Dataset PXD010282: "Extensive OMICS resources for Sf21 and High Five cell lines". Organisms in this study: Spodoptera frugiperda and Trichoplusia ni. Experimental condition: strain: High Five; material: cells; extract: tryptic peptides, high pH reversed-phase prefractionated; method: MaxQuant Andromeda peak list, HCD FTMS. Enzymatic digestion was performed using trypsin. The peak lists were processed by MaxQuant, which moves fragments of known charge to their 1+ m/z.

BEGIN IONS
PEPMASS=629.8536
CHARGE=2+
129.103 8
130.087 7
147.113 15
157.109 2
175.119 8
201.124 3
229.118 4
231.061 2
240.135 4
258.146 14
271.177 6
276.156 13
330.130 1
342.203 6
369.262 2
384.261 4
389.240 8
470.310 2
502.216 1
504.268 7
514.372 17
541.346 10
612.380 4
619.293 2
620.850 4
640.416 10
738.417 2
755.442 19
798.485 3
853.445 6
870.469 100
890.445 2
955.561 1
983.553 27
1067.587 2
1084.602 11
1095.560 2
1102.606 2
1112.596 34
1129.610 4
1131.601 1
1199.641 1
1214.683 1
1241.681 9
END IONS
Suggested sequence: KEVEERVIEK - 90%
Modified residues: none | Calculated mass: 1257.6929 Da | Precursor error: -0.2 ppm | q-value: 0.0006 | Source protein: Uncharacterized protein LOC113497888 (LOC113497888, A0A7E5VYP0) | Protein positions: 982-991 | Protein's organism: Trichoplusia ni | Precursor neutral mass: 1257.693 Da | Order not fixed by the main ion series: K1-E2, V3-V7
Annotated peaks: 129.103 [y1-H2O], 130.087 [y1-NH3], 147.113 [y1], 201.124 [int EV-CO], 229.118 [int EV], 240.135 [b2-H2O], 258.146 [b2], 276.156 [y2], 342.203 [int VIE], 369.262 [int RVI], 389.240 [y3], 620.850 [prec-H2O 2+], 755.442 [y6-H2O], 853.445 [b7-NH3], 870.469 [b7], 955.561 [a8], 983.553 [b8], 1084.602 [a9], 1095.560 [b9-NH3], 1112.596 [b9]